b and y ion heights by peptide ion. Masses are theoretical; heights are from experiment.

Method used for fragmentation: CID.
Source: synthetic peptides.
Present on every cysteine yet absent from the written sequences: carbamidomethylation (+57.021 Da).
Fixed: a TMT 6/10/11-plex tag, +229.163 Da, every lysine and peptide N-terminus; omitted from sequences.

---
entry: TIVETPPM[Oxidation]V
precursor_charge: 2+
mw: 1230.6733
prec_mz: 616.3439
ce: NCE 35
mzs: [362.174, 444.302, 459.227, 543.370, 560.275, 672.413, 689.317, 773.461, 788.386, 870.513]
intensities: [40, 20, 870, 110, 210, 250, 40, 1000, 10, 10]
label: ["y3", "b2", "y4", "b3", "y5", "b4", "y6", "b5", "y7", "b6"]

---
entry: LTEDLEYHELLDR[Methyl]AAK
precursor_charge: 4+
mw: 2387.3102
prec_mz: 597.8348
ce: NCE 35
mzs: [230.160, 343.254, 343.892, 376.276, 402.250, 432.593, 444.302, 447.313, 458.793, 486.947, 515.335, 518.350, 529.961, 573.345, 579.856, 605.998, 615.814, 624.330, 648.385, 649.012, 671.688, 680.335, 682.695, 688.371, 729.917, 736.877, 793.419, 794.438, 801.456, 803.494, 850.933, 930.498, 1023.539, 1093.562]
intensities: [65, 32, 16, 48, 65, 693, 32, 65, 194, 854, 726, 129, 129, 113, 968, 32, 129, 81, 1000, 242, 97, 290, 65, 822, 597, 113, 32, 194, 210, 48, 242, 516, 16, 210]
label: ["y4^3", "b1", "y7^3", "y1", "y5^2", "y9^3", "b2", "y2", "y6^2", "y10^3", "y7^2", "y3", "y11^3", "b3", "y8^2", "y13^3", "b8^2", "b13^3", "y9^2", "y14^3", "b15^3", "b9^2", "y15^3", "b4", "y10^2", "b10^2", "b11^2", "y11^2", "b5", "y5", "b12^2", "b6", "y15^2", "b7"]

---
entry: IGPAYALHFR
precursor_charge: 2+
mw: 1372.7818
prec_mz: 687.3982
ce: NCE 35
mzs: [322.187, 343.254, 400.276, 459.246, 487.764, 516.275, 526.808, 568.366, 572.330, 600.342, 643.367, 731.429, 802.466, 806.431, 877.468, 915.550, 974.521, 1031.542, 1052.609, 1199.677]
intensities: [40, 260, 170, 70, 20, 30, 290, 80, 90, 100, 140, 100, 240, 90, 30, 430, 340, 1000, 130, 140]
label: ["y2", "b1", "b2", "y3", "y8^2", "y9^2", "b8^2", "b4", "y4", "b9^2", "y5", "b5", "b6", "y6", "y7", "b7", "y8", "y9", "b8", "b9"]

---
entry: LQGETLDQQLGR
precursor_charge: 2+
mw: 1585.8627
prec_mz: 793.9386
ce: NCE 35
mzs: [343.254, 345.224, 471.313, 473.283, 528.334, 601.342, 622.815, 657.377, 716.369, 758.425, 829.453, 871.509, 930.500, 986.536, 1059.543, 1114.594, 1116.564, 1242.653, 1244.623, 1355.737, 1412.758]
intensities: [150, 20, 140, 30, 40, 940, 20, 200, 80, 120, 40, 120, 150, 1000, 30, 60, 190, 60, 140, 30, 50]
label: ["b1", "y3", "b2", "y4", "b3", "y5", "y11^2", "b4", "y6", "b5", "y7", "b6", "y8", "b7", "y9", "b8", "y10", "b9", "y11", "b10", "b11"]

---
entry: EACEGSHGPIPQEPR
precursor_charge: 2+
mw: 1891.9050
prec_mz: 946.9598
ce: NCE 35
mzs: [272.172, 359.213, 401.214, 418.735, 430.250, 447.246, 500.721, 529.273, 590.281, 626.326, 634.301, 719.323, 732.338, 739.410, 746.856, 767.857, 776.345, 811.378, 836.462, 859.904, 863.377, 893.484, 1000.436, 1030.543, 1057.457, 1117.575, 1154.510, 1174.596, 1267.594, 1303.639, 1463.670, 1492.705, 1534.707, 1621.748, 1718.801]
intensities: [157, 157, 608, 39, 98, 39, 78, 235, 137, 882, 78, 294, 177, 20, 78, 177, 157, 78, 274, 39, 274, 1000, 392, 255, 216, 98, 59, 412, 667, 98, 98, 98, 157, 294, 39]
label: ["y2", "b1", "y3", "y7^2", "b2", "y8^2", "b7^2", "y4", "b3", "y5", "b10^2", "b4", "y13^2", "y6", "b12^2", "y14^2", "b5", "b13^2", "y7", "b14^2", "b6", "y8", "b7", "y9", "b8", "y10", "b9", "y11", "b10", "y12", "y13", "b12", "y14", "b13", "b14"]

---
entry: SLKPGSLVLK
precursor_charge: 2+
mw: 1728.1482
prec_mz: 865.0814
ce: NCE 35
mzs: [317.202, 376.276, 430.286, 471.313, 489.360, 514.829, 571.371, 588.428, 620.905, 650.442, 677.447, 701.512, 706.984, 787.544, 788.544, 845.566, 941.618, 942.619, 1028.651, 1141.734, 1240.803, 1299.876, 1353.887, 1412.960]
intensities: [30, 210, 50, 20, 200, 20, 80, 100, 110, 140, 70, 60, 130, 990, 290, 60, 60, 1000, 40, 70, 170, 60, 180, 20]
label: ["b1", "y1", "b2", "b5^2", "y2", "b6^2", "b7^2", "y3", "b8^2", "y8^2", "b9^2", "y4", "y9^2", "b3", "y5", "y6", "b5", "y7", "b6", "b7", "b8", "y8", "b9", "y9"]

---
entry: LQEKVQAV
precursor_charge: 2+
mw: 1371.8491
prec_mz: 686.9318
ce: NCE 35
mzs: [343.254, 471.313, 479.310, 515.808, 528.845, 592.874, 600.355, 628.392, 773.508, 902.551, 957.613, 1030.609, 1056.682]
intensities: [80, 50, 180, 40, 230, 1000, 100, 410, 100, 70, 30, 140, 40]
label: ["b1", "b2", "b4^2", "y7^2", "b5^2", "b6^2", "b3", "b7^2", "y5", "y6", "b4", "y7", "b5"]